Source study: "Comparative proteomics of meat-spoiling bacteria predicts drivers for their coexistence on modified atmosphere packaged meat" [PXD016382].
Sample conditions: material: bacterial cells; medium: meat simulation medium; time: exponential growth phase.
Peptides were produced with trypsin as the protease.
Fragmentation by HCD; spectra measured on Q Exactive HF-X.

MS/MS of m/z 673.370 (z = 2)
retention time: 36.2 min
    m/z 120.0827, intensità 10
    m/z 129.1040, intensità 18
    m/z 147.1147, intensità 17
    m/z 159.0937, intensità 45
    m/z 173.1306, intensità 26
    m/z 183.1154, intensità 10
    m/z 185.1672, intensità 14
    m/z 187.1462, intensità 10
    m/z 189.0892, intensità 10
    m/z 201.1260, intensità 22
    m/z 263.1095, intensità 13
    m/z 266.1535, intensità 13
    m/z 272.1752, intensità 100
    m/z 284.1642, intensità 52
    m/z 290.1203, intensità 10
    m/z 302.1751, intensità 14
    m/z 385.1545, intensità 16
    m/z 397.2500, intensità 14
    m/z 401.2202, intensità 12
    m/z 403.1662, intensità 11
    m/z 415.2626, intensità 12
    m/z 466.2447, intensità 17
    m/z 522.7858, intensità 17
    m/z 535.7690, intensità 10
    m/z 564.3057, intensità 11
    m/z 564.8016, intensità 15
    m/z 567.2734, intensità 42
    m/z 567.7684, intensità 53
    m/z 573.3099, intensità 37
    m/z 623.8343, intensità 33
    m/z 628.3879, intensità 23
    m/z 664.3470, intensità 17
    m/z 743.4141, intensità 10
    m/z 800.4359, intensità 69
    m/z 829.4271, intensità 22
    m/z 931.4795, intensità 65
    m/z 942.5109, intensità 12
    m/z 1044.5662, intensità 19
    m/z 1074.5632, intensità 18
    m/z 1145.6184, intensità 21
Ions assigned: 272.1752 -> y2, 800.4359 -> y7, 931.4795 -> y8, 284.1642 -> b3-18, 573.3099 -> y10^2, 623.8343 -> y11^2, 173.1306 -> a2, 628.3879 -> y5, 829.4271 -> b8-17, 201.1260 -> b2, 1145.6184 -> y10, 1044.5662 -> y9, 1074.5632 -> b10, 522.7858 -> y9^2, 466.2447 -> y8^2, 564.8016 -> y10-17^2, 397.2500 -> b4-18, 302.1751 -> b3, 415.2626 -> b4, 401.2202 -> y3, 564.3057 -> y10-18^2, 743.4141 -> y6, 183.1154 -> b2-18
Matches:
1) VTTLMGDKVEPR | 99%
Modified residues: none; Elemental formula: C57H100N16O19S; Calculated monoisotopic mass: 1344.7071 Da; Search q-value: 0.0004; Order not fixed by the main ion series: K8-V9, P11-R12